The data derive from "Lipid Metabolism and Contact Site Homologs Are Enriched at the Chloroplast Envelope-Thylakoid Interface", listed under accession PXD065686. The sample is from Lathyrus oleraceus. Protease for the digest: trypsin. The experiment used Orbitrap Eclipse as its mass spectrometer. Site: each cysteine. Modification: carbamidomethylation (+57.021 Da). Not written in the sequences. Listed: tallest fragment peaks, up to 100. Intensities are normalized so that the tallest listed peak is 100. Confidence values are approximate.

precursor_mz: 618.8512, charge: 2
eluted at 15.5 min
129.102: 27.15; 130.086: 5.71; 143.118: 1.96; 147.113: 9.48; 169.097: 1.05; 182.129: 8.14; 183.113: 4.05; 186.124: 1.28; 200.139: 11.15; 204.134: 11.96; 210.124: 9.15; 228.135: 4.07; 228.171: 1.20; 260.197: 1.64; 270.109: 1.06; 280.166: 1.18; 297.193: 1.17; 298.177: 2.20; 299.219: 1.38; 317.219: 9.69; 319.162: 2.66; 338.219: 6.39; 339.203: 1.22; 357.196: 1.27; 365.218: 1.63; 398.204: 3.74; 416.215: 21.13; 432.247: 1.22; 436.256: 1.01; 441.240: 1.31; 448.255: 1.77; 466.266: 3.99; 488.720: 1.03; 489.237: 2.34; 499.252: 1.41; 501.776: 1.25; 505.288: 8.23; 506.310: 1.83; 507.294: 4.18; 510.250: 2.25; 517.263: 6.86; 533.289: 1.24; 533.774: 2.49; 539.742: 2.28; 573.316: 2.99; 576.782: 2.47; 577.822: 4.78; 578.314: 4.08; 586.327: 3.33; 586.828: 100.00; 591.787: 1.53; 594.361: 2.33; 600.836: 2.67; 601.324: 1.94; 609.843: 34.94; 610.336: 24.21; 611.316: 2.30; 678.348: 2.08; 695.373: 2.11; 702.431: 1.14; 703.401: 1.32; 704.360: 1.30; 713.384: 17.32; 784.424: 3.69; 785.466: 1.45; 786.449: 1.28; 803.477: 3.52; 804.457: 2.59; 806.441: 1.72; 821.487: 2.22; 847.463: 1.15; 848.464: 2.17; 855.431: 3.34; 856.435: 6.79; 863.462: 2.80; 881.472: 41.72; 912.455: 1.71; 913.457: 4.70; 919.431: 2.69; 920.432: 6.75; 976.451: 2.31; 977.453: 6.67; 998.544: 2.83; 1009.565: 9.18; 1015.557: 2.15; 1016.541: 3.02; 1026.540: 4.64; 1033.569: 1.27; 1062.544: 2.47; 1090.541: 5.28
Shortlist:
- QVKPAPVTPDGK: 99%
Molecular formula: C55H93N15O17
Calculated monoisotopic mass: 1235.6874 Da
Cleavages seen: 9 of 11
Protein's organism: Pisum sativum
Residues the ladder does not order: Q1-V2, P6-V7
Fragment annotation: 147.113 (y1), 204.134 (y2), 319.162 (y3), 416.215 (y4), 517.263 (y5), 713.384 (y7), 357.196 (y7++), 784.424 (y8), 881.472 (y9), 441.240 (y9++), 1009.565 (y10), 505.288 (y10++), 228.135 (b2), 821.487 (b8), 1033.569 (b10), 129.102 (y1-H2O), 130.086 (y1-NH3), 186.124 (y2-H2O), 398.204 (y4-H2O), 499.252 (y5-H2O), 695.373 (y7-H2O), 863.462 (y9-H2O), 210.124 (b2-H2O), 338.219 (b3-H2O), 339.203 (b3-NH3), 436.256 (b4-NH3), 506.310 (b5-H2O), 507.294 (b5-NH3), 702.431 (b7-H2O), 803.477 (b8-H2O), 804.457 (b8-NH3), 1015.557 (b10-H2O), 1016.541 (b10-NH3), 200.139 (a2), 609.843 (prec-H2O++), 610.336 (prec-NH3++), 169.097 (PA internal), 228.171 (VK internal), 270.109 (PDG internal), 280.166 (PVT-H2O internal), 297.193 (KPA internal), 298.177 (PVT internal), 365.218 (PAPV internal), 466.266 (PAPVT internal)